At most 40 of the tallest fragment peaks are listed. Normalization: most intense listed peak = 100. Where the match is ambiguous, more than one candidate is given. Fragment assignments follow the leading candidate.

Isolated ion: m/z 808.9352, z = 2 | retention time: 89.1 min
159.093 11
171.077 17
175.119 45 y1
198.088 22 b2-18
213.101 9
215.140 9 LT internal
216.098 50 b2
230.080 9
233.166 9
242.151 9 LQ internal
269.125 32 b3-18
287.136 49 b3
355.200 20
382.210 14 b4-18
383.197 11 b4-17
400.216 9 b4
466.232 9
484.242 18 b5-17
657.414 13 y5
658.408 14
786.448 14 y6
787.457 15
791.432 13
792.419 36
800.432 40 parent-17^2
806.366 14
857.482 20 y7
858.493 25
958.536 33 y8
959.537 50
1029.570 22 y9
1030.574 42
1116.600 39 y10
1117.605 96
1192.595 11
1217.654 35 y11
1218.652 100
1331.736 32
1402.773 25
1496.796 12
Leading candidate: QSALTSATAELQQLR (0.99)
Chemical formula: C67H117N21O25; Monoisotopic mass: 1615.8529 Da; Explained intensity: 46%; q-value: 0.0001; Order taken from the database: Q1-S2, L11-L14

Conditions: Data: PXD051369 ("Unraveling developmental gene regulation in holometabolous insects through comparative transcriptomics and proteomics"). In terms of species, the sample is from Bombyx mori. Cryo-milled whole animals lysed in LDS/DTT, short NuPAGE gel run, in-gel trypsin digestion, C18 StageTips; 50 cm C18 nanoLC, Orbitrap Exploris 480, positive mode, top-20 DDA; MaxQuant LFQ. Conditions of this sample: material: whole animal; time: egg, freshly laid (white); stage: egg. The protease here was trypsin. MS2 spectra: HCD, acquired on Orbitrap Exploris 480.